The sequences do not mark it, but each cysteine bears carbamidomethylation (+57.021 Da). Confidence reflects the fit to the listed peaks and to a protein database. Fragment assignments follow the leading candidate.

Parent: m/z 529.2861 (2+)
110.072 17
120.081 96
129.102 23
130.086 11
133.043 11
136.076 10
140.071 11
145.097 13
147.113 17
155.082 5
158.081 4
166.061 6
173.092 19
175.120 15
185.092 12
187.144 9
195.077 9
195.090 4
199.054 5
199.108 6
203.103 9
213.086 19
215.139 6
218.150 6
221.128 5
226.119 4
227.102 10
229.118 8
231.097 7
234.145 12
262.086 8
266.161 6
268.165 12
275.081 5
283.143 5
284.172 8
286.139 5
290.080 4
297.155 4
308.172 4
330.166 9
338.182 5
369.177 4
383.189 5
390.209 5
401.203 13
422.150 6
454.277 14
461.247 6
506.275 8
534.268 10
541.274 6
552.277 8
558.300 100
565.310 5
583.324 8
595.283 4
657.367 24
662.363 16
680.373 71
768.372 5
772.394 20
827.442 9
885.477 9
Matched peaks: 175.120 (y1 +R); 390.209 (y4 +GAS); 461.247 (y5 +A); 558.300 (y6 +P); 657.367 (y7 +V); 772.394 (y8 +D); 885.477 (y9 +L); 173.092 (b2 +AT); 401.203 (b4 +LD); 541.274 (y6-17); 155.082 (b2-18); 268.165 (b3-18); 383.189 (b4-18); 145.097 (a2); 226.119 (int PAG); 297.155 (int PAGA); 330.166 (int TLD)
Likeliest peptide: ATLDVPAGASR, 0.99
Mods: none | Calculated mass: 1056.5564 Da | Precursor error: +1.2 ppm | Backbone bonds with an ion: 7 of 10 | Precursor neutral mass: 1056.558 Da | Order not fixed by the main ion series: A1-T2, G8-S10

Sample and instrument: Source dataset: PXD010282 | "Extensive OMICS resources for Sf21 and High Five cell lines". Species in the dataset: Spodoptera frugiperda and Trichoplusia ni. Recorded for this sample: strain: Sf21; material: cells; extract: tryptic peptides, high pH reversed-phase prefractionated; method: MaxQuant Andromeda peak list, HCD FTMS. Enzyme used for proteolysis: trypsin. Note that fragments of known charge are reported as if singly charged.